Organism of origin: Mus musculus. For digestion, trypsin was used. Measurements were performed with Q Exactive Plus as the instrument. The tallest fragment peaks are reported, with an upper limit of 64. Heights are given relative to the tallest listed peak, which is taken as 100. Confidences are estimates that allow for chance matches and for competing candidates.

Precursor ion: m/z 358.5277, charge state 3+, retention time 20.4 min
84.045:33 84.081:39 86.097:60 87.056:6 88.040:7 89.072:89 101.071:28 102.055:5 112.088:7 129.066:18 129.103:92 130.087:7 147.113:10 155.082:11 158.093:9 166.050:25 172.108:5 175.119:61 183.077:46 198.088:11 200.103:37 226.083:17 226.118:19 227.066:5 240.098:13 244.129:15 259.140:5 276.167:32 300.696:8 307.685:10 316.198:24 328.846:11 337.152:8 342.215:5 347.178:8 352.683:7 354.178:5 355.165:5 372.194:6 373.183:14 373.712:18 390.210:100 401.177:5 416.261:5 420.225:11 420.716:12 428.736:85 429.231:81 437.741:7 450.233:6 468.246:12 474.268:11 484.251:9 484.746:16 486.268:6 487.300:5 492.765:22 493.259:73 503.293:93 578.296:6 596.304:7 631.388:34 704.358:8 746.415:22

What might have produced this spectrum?
1) AQQDKLNTR [99%]

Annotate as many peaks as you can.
{"y(1)": 175.119, "y(2)": 276.167, "y(3)": 390.210, "y(4)": 503.293, "y(5)": 631.388, "y(5)^2+": 316.198, "y(6)": 746.415, "y(6)^2+": 373.712, "y(7)^2+": 437.741, "b(2)": 200.103, "b(8)^2+": 450.233, "y(1)-NH3": 158.093, "y(2)-NH3": 259.140, "y(3)-NH3": 373.183, "y(4)-NH3": 486.268, "y(5)-NH3^2+": 307.685, "y(7)-H2O^2+": 428.736, "y(7)-NH3^2+": 429.231, "y(8)-H2O^2+": 492.765, "y(8)-NH3^2+": 493.259, "b(2)-NH3": 183.077, "a(2)": 172.108, "internal-DK": 244.129, "imm(Q-NH3)": 84.045, "imm(K-NH3)": 84.081, "imm(L/I)": 86.097, "imm(N)": 87.056, "imm(D)": 88.040, "imm(Q)": 101.071, "imm(R-NH3)": 112.088}

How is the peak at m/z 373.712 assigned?
Ion: y(6)^2+. m/z: 373.712. Corresponds to the last 6 residues (DKLNTR), charge 2+.

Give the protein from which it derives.
Spectrin beta chain, non-erythrocytic 1 (Sptbn1, Q62261), residues 928 to 936.

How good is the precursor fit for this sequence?
Using the theoretical m/z of 358.5281, one obtains an error of -1.2 ppm.